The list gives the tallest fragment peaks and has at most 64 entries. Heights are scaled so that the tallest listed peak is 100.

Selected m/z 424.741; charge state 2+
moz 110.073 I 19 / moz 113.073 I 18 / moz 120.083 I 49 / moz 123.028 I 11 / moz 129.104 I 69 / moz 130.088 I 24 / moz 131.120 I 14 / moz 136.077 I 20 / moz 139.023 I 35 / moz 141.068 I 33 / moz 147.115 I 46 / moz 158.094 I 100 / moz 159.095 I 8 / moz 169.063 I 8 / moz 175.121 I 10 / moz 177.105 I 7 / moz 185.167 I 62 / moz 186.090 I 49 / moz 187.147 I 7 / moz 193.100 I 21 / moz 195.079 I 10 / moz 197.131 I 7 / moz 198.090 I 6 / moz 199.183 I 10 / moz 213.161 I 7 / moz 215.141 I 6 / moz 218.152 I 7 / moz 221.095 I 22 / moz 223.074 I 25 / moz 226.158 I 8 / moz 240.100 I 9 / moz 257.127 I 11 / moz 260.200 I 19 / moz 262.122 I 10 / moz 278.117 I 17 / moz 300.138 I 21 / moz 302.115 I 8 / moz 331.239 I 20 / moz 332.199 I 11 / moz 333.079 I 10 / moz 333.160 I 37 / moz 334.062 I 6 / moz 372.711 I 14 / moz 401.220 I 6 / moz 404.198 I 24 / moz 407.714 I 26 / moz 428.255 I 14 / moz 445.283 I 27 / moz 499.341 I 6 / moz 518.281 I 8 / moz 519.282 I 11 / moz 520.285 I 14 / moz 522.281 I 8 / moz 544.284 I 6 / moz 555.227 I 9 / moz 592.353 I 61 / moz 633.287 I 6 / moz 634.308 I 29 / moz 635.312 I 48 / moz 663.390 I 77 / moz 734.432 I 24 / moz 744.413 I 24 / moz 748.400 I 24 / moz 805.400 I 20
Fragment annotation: imm. F = 120.083 | y1-18 = 129.104 | y1-17 = 130.088 | y1 = 147.115 | a2 = 158.094 | b2-17 = 169.063 | b2 = 186.090 | b3-17 = 240.100 | b3 = 257.127 | y2 = 260.200 | int. FN = 262.122 | y3 = 331.239 | y6^2+ = 332.199 | int. AFN = 333.160 | b4 = 404.198 | y4-17 = 428.255 | y4 = 445.283 | y5 = 592.353 | y6 = 663.390 | y7 = 734.432
Suggested sequence: NAAFNALK (prob. 0.99)
Formula: C38H61N11O11 | Calculated monoisotopic mass: 847.4552 Da | Explained intensity: 50% | Measured neutral mass: 847.467 Da | Stretches of unproven order: none

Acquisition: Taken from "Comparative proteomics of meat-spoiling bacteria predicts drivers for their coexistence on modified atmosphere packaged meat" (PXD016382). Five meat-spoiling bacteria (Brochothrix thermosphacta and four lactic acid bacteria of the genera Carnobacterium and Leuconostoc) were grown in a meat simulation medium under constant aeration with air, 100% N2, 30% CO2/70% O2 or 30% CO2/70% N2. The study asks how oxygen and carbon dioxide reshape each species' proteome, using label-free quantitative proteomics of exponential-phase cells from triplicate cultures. Experimental condition: material: bacterial cells; medium: meat simulation medium; time: exponential growth phase. Protease for the digest: trypsin. For these measurements the instrument was Q Exactive HF-X and fragmentation was done by HCD.